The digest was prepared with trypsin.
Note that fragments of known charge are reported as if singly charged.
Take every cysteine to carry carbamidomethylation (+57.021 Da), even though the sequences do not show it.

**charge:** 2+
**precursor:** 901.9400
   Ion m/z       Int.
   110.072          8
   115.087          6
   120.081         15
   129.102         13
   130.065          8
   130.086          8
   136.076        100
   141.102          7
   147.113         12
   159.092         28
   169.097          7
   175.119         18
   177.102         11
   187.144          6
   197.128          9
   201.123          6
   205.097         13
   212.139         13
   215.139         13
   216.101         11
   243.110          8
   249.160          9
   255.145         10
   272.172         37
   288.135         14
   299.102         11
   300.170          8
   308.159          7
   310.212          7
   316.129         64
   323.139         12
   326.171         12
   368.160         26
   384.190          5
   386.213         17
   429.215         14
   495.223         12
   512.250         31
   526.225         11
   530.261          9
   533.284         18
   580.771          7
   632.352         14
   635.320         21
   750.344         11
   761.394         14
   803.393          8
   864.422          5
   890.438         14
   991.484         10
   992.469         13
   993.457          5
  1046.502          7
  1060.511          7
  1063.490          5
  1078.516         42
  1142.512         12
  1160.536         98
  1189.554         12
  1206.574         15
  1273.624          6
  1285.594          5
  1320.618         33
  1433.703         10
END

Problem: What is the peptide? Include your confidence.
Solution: WELTIPANQDGSCALK
How sure: 0.99

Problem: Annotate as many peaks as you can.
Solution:
ion	m/z
y1-18	129.102
y1-17	130.086
y1	147.113
imm W	159.092
a2	288.135
b2	316.129
b3	429.215
b4-18	512.250
internal PANQD	526.225
b4	530.261
y11^2	580.771
y6	635.320
y7	750.344
y10	1063.490
y11	1160.536
y12	1273.624

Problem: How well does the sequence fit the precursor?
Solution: The m/z calculates to 901.9407, so the error is -0.8 ppm.